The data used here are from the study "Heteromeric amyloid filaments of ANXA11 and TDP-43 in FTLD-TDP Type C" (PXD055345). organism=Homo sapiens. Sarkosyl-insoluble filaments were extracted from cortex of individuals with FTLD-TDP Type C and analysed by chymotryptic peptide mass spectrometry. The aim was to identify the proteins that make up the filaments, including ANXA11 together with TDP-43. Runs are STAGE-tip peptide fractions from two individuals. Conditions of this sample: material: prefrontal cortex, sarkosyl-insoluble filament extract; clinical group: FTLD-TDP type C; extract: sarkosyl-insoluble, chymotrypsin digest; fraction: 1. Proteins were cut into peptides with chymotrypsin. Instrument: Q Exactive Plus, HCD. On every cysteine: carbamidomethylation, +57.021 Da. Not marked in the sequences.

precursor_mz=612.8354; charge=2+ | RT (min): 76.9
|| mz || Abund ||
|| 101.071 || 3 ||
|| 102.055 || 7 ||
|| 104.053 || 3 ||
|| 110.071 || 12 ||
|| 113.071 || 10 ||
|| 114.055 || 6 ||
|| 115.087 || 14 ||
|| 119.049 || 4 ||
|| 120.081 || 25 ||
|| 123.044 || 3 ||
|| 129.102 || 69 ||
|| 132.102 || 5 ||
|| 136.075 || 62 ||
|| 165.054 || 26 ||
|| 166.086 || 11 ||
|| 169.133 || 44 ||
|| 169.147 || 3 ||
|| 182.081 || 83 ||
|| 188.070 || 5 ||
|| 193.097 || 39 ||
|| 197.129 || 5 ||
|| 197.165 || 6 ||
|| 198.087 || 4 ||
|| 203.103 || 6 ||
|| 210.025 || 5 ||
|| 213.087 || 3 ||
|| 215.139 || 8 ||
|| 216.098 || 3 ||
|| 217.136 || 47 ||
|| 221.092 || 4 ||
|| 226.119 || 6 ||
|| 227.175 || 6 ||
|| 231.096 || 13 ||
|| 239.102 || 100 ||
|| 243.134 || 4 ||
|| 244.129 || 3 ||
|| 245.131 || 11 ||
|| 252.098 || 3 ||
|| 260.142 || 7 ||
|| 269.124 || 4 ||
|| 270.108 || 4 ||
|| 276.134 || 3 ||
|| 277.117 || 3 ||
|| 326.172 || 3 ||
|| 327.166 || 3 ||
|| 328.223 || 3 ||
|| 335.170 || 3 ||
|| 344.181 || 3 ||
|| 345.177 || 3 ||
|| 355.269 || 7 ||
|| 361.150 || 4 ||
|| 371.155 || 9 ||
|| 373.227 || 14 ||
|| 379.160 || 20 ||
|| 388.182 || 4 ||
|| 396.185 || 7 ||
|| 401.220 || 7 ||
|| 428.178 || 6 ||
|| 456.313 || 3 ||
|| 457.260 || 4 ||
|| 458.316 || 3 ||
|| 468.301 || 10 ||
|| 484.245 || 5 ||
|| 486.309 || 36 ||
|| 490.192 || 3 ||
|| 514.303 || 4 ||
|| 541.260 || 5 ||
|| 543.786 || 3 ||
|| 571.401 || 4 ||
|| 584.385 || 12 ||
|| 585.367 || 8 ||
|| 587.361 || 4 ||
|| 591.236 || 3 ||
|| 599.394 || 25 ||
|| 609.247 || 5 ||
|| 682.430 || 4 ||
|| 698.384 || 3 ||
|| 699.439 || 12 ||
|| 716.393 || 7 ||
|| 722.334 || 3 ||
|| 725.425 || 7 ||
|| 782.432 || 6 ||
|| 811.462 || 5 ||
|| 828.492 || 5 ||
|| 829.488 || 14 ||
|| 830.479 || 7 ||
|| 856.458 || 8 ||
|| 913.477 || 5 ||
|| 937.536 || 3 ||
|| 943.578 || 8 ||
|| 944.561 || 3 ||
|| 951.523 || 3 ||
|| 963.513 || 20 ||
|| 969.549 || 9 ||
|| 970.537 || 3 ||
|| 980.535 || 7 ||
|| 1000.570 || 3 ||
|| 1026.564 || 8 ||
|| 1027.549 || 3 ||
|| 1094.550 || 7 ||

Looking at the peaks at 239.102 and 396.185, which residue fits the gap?
Between the peaks lies a gap of 157.083, matching arginine (R) with citrullination, for which the residue mass is 157.085.

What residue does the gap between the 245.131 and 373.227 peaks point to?
A difference of 128.096 is observed; it matches lysine (K), residue mass 128.095.

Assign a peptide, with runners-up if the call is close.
{"LMKILTER[Deamidated]GY": 0.90}

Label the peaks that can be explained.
{"y2": 239.102, "y1": 182.081, "imm(Y)": 136.075, "a2": 217.136, "b4": 486.309, "b5": 599.394, "y3-NH3": 379.160, "y8-NH3": 963.513, "b7": 829.488, "b3": 373.227, "internal TE": 231.096, "b2": 245.131, "b4-H2O": 468.301, "b8-NH3": 969.549, "b9-NH3": 1026.564, "internal LT": 215.139, "imm(E)": 102.055, "internal KIL": 355.269, "y9-NH3": 1094.550, "y8": 980.535, "y3": 396.185, "internal MK": 260.142, "internal TE-CO": 203.103, "internal IL": 227.175, "internal LT-H2O": 197.129, "y5-NH3": 609.247, "y2-H2O": 221.092, "b6-H2O": 682.430, "a5": 571.401, "internal TER[Deamidated]": 388.182, "imm(M)": 104.053, "internal TE-H2O": 213.087, "internal LTE-H2O": 326.172, "internal ILT": 328.223, "y6-NH3": 722.334, "internal KILT": 456.313, "a4": 458.316, "internal LTE": 344.181}

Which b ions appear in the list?
b2, b3, b4, b5 and b7.

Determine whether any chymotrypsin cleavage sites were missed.
2 missed: after L1 and L5.

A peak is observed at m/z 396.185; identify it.
The m/z 396.185 peak is y3, meaning the last 3 residues (RGY), charge 1+.

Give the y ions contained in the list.
y1, y2, y3 and y8.